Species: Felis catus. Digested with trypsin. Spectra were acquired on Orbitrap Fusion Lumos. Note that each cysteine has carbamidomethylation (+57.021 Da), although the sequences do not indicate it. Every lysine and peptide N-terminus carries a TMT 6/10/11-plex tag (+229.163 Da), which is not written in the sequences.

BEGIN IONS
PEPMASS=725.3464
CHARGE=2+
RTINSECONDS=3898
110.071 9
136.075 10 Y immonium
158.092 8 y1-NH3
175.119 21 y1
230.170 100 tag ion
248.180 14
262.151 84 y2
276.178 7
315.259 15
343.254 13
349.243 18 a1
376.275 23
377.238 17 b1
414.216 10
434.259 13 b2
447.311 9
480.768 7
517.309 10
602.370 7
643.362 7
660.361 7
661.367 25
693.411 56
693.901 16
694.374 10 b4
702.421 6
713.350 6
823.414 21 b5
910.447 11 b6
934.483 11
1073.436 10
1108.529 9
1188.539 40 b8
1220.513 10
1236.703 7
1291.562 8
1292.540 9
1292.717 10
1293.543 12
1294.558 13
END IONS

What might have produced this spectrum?
1. FGPYESYDSR - 0.99

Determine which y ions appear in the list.
y1 and y2.